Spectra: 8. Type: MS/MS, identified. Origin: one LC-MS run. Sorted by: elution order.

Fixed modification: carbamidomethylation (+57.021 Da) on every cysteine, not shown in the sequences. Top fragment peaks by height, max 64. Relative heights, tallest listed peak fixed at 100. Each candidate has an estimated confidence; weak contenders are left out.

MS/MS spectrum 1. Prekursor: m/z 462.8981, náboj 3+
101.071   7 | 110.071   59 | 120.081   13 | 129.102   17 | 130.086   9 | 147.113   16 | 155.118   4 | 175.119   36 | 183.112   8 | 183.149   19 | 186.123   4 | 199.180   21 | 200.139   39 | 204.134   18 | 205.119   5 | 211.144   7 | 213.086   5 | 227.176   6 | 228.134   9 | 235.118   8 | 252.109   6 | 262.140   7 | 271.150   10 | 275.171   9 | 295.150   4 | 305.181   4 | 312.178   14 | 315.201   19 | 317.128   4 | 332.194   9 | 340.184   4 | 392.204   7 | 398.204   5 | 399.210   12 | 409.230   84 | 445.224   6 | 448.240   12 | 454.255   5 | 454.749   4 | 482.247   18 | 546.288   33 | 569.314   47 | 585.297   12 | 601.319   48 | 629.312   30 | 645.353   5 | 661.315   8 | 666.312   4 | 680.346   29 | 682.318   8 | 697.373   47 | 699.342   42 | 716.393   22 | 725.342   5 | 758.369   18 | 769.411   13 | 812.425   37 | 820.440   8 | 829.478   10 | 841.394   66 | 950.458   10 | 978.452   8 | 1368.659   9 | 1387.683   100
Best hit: GGRPGGFPDHPHR 99%
Stretches of unproven order: G1-R3, P4-G6
Assigned peaks: {"y3": 409.230, "b9": 841.394, "imm H": 110.071, "a7": 601.319, "y1": 175.119, "y4": 546.288, "b7": 629.312, "y6": 758.369, "b6": 482.247, "y2": 312.178, "imm F": 120.081, "b3": 271.150, "a10": 950.458, "y5": 661.315, "b10": 978.452, "y3-17": 392.204, "y3(2+)": 205.119, "a6": 454.255, "y2-17": 295.150}

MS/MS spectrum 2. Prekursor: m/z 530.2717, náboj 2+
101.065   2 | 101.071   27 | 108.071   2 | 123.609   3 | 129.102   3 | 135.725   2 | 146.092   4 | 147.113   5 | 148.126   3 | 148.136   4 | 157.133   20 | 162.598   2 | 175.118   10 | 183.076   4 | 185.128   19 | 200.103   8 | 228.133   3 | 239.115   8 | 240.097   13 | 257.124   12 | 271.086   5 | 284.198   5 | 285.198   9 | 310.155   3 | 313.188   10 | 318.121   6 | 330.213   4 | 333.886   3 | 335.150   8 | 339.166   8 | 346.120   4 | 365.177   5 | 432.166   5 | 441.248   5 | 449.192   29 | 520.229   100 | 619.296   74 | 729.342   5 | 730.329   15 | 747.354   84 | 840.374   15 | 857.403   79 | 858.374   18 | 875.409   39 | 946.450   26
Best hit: LAQQVANCR 99%
Stretches of unproven order: none
Assigned peaks: {"y4": 520.229, "y6": 747.354, "y5": 619.296, "y7": 875.409, "y3": 449.192, "imm Q": 101.071, "y8": 946.450, "a2": 157.133, "b2": 185.128, "y6-17": 730.329, "int(QQ)": 257.124, "y1": 175.118, "b3": 313.188, "int(AQ)": 200.103, "y2": 335.150, "y2-17": 318.121, "y3-17": 432.166, "b4": 441.248, "int(ANC)": 346.120, "y5(2+)": 310.155, "int(QV)": 228.133}

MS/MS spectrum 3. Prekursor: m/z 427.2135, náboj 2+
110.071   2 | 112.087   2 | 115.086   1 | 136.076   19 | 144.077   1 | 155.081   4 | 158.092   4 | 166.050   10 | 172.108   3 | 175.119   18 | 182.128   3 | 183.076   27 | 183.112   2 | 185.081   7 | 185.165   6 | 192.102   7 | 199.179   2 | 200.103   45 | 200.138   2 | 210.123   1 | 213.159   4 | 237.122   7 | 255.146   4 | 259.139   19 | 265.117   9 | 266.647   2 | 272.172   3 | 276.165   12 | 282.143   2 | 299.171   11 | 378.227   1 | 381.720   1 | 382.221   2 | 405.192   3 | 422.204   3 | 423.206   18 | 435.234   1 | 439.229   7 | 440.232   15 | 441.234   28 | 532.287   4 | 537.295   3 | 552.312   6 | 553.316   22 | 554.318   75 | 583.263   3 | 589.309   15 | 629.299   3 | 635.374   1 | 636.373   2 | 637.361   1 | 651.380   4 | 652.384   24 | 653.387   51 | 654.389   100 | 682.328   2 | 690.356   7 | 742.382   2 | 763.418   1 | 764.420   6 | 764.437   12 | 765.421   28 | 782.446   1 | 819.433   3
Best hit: YTGPYPR 90%
Stretches of unproven order: none
Assigned peaks: {"imm Y": 136.076, "y1": 175.119, "y5": 589.309, "b2": 265.117, "y6": 690.356, "a2": 237.122, "y4": 532.287, "y2-17": 255.146, "y1-17": 158.092, "y2": 272.172, "imm R-17": 112.087, "y4(2+)": 266.647, "y3": 435.234}

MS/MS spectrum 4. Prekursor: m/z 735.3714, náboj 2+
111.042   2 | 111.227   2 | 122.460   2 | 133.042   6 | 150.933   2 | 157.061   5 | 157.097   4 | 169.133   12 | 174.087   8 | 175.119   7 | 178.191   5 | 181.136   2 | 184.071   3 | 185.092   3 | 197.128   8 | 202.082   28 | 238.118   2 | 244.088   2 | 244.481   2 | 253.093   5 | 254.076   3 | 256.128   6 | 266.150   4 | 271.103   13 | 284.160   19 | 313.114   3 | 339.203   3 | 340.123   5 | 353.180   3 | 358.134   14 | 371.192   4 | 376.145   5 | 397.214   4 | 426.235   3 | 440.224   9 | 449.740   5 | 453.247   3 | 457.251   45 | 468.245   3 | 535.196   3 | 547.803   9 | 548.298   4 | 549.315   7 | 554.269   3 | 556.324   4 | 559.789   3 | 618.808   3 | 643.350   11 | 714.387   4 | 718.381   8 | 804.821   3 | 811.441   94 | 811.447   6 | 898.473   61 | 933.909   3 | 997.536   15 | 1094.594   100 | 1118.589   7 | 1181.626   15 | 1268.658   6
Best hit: NSSSPVSPASVPGQR 99%
Stretches of unproven order: N1-S2, P12-Q14
Assigned peaks: {"y11": 1094.594, "y8": 811.441, "y9": 898.473, "y4": 457.251, "b2": 202.082, "int(SPV)": 284.160, "y10": 997.536, "y12": 1181.626, "b4-18": 358.134, "b3-18": 271.103, "int(PV-28)": 169.133, "y6": 643.350, "y4-17": 440.224, "y11(2+)": 547.803, "int(PV)": 197.128, "a2": 174.087, "y1": 175.119, "y13": 1268.658, "int(SPA)": 256.128, "y9(2+)": 449.740, "b4": 376.145, "y5": 556.324, "int(SPV-18)": 266.150, "int(SP-28)": 157.097, "int(SSPV)": 371.192, "y7": 714.387, "int(SP)": 185.092, "b2-18": 184.071, "int(SPA-18)": 238.118}

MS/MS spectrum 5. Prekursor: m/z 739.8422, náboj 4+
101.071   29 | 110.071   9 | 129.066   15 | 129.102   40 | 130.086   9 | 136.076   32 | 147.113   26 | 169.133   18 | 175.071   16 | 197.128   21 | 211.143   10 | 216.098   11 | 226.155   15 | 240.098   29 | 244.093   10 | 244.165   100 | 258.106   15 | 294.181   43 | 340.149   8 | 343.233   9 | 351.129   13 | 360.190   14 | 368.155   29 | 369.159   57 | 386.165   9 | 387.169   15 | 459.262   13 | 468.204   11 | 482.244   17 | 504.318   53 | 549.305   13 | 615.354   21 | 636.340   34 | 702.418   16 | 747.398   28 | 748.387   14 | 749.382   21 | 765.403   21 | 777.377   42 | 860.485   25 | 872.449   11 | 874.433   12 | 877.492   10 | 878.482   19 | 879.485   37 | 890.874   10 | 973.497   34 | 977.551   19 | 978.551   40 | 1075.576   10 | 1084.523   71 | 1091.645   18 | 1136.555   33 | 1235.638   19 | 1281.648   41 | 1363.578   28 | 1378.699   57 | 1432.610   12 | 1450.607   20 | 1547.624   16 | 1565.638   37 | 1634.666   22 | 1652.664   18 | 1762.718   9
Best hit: DSPSQHSGRPSPGCDSQTSQLDQPLFK 90%
Stretches of unproven order: D1-C14, S19-Q20, D22-Q23, P24-L25
Assigned peaks: {"y4": 504.318, "y2": 294.181, "y1-18": 129.102, "b15": 1565.638, "imm Q": 101.071, "y6": 747.398, "y1": 147.113, "y7": 860.485, "b16-18": 1634.666, "y5-17": 615.354, "b14": 1450.607, "b16": 1652.664, "b15-18": 1547.624, "a2": 175.071, "b14-18": 1432.610, "b9-17(2+)": 468.204, "y9": 1075.576, "b17(2+)": 890.874, "b17-18": 1762.718, "imm H": 110.071, "y1-17": 130.086}
Apparently also in the isolation window: KYQEEVPVYVPK [z=2] - y2 244.165, y3 343.233, y6 702.418, b6 777.377, b7 874.433, b8 973.497, b9 1136.555

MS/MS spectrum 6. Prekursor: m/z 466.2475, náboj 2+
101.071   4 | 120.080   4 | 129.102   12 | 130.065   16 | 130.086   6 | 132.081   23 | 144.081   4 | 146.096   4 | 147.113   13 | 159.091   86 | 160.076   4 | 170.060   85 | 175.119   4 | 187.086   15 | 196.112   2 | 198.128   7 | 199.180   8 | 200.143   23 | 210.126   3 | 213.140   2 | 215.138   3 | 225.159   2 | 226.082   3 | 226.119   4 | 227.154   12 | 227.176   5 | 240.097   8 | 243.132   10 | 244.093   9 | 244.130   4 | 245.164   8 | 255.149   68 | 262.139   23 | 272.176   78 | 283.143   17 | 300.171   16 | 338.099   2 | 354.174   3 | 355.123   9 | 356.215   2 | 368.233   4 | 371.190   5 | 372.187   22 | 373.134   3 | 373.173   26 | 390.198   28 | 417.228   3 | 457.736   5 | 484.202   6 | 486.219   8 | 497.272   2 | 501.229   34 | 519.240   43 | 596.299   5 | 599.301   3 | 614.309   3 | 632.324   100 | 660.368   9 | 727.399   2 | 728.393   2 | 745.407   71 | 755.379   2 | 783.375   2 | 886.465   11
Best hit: WLIEQDK 99%
Stretches of unproven order: none
Assigned peaks: {"y5": 632.324, "imm W": 159.091, "a2": 272.176, "y6": 745.407, "y4": 519.240, "y4-18": 501.229, "y3": 390.198, "y3-17": 373.173, "y2": 262.139, "y3-18": 372.187, "b2": 300.171, "y1": 147.113, "y1-18": 129.102, "int(IE)": 243.132, "int(EQD-18)": 355.123, "int(QD)": 244.093, "int(IEQD)": 486.219, "int(LI-28)": 199.180, "y1-17": 130.086, "precursor-17(2+)": 457.736, "int(LI)": 227.176, "int(IEQ)": 371.190, "imm Q": 101.071, "y2-18": 244.130, "int(IE-28)": 215.138, "y5-18": 614.309, "int(EQD)": 373.134, "int(LIE)": 356.215, "y6-18": 727.399}

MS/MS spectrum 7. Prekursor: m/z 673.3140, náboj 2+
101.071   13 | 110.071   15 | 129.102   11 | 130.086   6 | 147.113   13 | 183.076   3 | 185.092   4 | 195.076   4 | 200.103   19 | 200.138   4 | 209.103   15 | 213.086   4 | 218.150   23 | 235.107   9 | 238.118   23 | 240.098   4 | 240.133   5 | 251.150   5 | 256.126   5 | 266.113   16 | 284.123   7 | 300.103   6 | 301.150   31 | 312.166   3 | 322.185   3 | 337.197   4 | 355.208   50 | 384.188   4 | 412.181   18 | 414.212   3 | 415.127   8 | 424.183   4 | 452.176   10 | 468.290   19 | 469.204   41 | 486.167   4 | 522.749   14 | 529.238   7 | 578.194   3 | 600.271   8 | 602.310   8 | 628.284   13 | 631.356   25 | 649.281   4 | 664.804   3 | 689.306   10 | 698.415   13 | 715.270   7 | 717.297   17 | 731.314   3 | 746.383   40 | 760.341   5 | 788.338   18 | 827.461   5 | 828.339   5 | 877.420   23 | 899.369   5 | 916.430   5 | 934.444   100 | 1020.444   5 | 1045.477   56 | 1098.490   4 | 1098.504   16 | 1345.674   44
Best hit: [Gln->pyro-Glu]-QTAQGMDYLHAK 99%
Stretches of unproven order: Q1-T2
Assigned peaks: {"y8": 934.444, "y9-17": 1045.477, "y3": 355.208, "b5": 469.204, "y6": 746.383, "int(TAQ)": 301.150, "y5": 631.356, "y2": 218.150, "y7": 877.420, "int(AQ)": 200.103, "y4": 468.290, "b4": 412.181, "b3-18": 266.113, "imm H": 110.071, "int(HA)": 209.103, "y9-18(2+)": 522.749, "y1": 147.113, "imm Q": 101.071, "y1-18": 129.102, "b5-17": 452.176, "int(DYLH)": 529.238, "b3": 284.123, "b7": 715.270, "y1-17": 130.086, "a3": 256.126, "y8-18": 916.430, "int(LH)": 251.150, "y3-18": 337.197, "a2": 185.092, "y2-18": 200.138, "b2-18": 195.076, "a4": 384.188, "b2": 213.086, "int(YLH)": 414.212, "precursor-17(2+)": 664.804, "int(LHA)": 322.185}

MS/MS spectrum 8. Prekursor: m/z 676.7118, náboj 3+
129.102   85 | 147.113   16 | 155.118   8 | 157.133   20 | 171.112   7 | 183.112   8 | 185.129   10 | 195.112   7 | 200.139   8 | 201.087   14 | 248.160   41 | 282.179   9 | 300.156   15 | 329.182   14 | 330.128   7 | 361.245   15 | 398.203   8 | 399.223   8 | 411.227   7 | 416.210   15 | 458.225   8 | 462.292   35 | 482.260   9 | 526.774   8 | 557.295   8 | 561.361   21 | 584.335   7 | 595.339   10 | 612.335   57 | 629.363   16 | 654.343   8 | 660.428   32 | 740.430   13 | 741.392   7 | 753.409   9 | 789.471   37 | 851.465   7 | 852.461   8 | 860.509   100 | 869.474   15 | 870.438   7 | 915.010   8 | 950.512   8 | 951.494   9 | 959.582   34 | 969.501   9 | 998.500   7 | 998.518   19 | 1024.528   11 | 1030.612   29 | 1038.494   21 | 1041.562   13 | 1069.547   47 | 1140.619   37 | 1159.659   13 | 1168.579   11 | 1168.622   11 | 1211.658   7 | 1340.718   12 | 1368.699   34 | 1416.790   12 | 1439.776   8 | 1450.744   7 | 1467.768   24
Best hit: KAESPVKEEAVAEVVTITK 99%
Stretches of unproven order: P5-V6
Assigned peaks: {"y8": 860.509, "y1-18": 129.102, "b6": 612.335, "b10": 1069.547, "y2": 248.160, "y7": 789.471, "a11": 1140.619, "y4": 462.292, "b13": 1368.699, "y9": 959.582, "y6": 660.428, "y10": 1030.612, "b14": 1467.768, "y5": 561.361, "b9": 998.518, "y1": 147.113, "y3": 361.245, "int(EAV)": 300.156, "b8": 869.474, "b4": 416.210, "int(AE)": 201.087, "b3": 329.182, "b7": 740.430, "a10": 1041.562, "y11": 1159.659, "y13": 1416.790, "b11": 1168.622, "y18(2+)": 950.512, "b2": 200.139, "a14": 1439.776, "b4-18": 398.203, "int(PVKEEA)": 654.343, "int(VAEV)": 399.223, "b2-17": 183.112, "int(KEEA)": 458.225, "int(AV)": 171.112, "int(EEA)": 330.128, "b14-17": 1450.744, "b8-18": 851.465}

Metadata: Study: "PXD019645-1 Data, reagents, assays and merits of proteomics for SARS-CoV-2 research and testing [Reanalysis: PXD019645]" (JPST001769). The data also served to build spectral libraries for DIA and PRM assays of SARS-CoV-2 proteins. Cell line proteomes, likely fractionated for deep coverage and in part stable isotope labelled; LC-MS/MS on Orbitrap Fusion Lumos; reprocessed with MaxQuant. Peptides were generated by digestion with trypsin. The spectra were recorded on Orbitrap Fusion Lumos.